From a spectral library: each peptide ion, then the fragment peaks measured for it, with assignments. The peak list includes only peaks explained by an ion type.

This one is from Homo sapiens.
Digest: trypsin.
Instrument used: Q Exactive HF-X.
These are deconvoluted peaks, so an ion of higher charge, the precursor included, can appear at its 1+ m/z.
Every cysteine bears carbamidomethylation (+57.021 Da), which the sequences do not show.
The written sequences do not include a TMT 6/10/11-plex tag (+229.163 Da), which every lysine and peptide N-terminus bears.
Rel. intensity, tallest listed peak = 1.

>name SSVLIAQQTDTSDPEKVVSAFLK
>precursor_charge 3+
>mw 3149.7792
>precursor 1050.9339
#Mass|Abundance|Ion
3150.791|0.67|parent
2422.323|0.09|y18
2357.294|0.03|b18
2351.288|0.02|y17
2159.160|0.03|b16
2095.166|0.04|y15
1879.100|0.10|y13
1778.047|0.01|y12
1575.989|1.00|y10
1575.806|0.14|b13
1558.786|0.01|b13-NH3
1349.892|0.07|y8
1272.698|0.04|b10
1056.630|0.02|b8
992.635|0.03|y7
928.569|0.05|b7
893.568|0.06|y6
800.509|0.09|b6
794.499|0.09|y5
782.498|0.01|b6-H2O
729.472|0.18|b5
707.467|0.03|y4
701.478|0.02|a5
683.431|0.01|int PEKV
636.429|0.04|y3
616.387|0.24|b4
584.362|0.02|int PEK
503.303|0.15|b3
489.360|0.05|y2
475.307|0.03|a3
404.234|0.06|b2
376.276|0.12|y1
317.202|0.03|b1
300.192|0.01|int SVL
230.170|0.23|intact tag
227.103|0.05|int PE
199.108|0.01|int PE-CO
120.081|0.02|imm. F
101.071|0.01|imm. Q
ID confidence: 99%

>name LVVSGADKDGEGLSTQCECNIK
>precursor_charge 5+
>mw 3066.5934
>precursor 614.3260
#Mass|Abundance|Ion
1786.995|0.06|b14
1768.986|0.06|b14-H2O
1699.965|0.21|b13
1681.952|0.03|b13-H2O
1671.969|0.08|a13
1586.880|0.70|b12
1568.871|0.07|b12-H2O
1529.860|0.35|b11
1501.864|0.07|a11
1400.816|0.17|b10
1343.794|0.27|b9
1325.783|0.04|b9-H2O
1228.771|0.18|b8
1052.506|0.08|y6
892.477|0.07|y5
871.509|0.05|b7
763.434|0.14|y4
746.407|0.06|y4-NH3
685.445|0.15|b5
667.435|0.08|b5-H2O
659.357|0.04|int ADKD
628.425|0.09|b4
610.413|0.08|b4-H2O
603.404|0.18|y3
588.321|0.04|int DKD
586.376|0.19|y3-NH3
541.391|0.24|b3
489.360|0.22|y2
473.293|0.05|int DK
442.323|0.40|b2
376.276|1.00|y1
343.254|0.20|b1
315.259|0.06|a1
290.080|0.08|int CE
275.081|0.04|int CN
272.070|0.07|int CE-H2O
244.093|0.03|int GAD
230.170|0.73|intact tag
230.114|0.05|int TQ
187.071|0.06|int AD
133.043|0.13|imm. C(cam)
102.055|0.05|imm. E
101.071|0.08|imm. Q
ID confidence: 99%